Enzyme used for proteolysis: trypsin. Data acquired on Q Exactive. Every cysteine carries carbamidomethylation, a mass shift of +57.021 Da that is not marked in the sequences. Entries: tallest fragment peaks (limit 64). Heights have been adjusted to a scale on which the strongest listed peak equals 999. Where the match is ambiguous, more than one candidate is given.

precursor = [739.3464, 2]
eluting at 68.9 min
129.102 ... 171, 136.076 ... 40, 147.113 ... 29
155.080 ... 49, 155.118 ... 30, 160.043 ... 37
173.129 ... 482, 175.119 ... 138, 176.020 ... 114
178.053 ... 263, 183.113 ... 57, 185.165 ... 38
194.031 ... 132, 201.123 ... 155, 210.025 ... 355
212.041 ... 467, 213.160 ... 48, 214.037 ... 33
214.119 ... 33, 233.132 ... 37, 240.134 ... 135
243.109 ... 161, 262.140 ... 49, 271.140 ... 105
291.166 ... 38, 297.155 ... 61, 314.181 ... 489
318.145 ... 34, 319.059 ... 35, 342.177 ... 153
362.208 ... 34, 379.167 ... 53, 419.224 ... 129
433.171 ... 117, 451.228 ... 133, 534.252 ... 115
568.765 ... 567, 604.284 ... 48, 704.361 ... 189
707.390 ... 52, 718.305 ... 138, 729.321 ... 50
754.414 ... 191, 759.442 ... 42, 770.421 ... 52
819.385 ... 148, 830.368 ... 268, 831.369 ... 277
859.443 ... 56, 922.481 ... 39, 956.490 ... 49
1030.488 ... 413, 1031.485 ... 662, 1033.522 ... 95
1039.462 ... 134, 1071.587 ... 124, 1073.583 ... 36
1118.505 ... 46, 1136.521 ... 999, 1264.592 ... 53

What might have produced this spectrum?
GGVGAPGYDGLDGASGK, firm, 99%

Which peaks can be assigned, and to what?
147.113	y1
291.166	y3
362.208	y4
419.224	y5
534.252	y6
704.361	y8
819.385	y9
1039.462	y11
1136.521	y12
568.765	y12^2
604.284	y13^2
1264.592	y14
214.119	b3
271.140	b4
342.177	b5
831.369	b10
129.102	y1-H2O
1118.505	y12-H2O
314.181	a5
318.145	internal PGY
433.171	internal PGYD
136.076	imm. Y

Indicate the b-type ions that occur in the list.
b3, b4, b5 and b10.

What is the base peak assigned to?
Peak m/z 1136.521 -> y12: the last 12 residues (PGYDGLDGASGK), charge 1+.

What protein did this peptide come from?
Collagen-like protein (PA1043, Q9I4T1), residues 150 to 166.

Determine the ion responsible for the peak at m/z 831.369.
The signal at m/z 831.369 corresponds to b10, namely the first 10 residues (GGVGAPGYDG), charge 1+.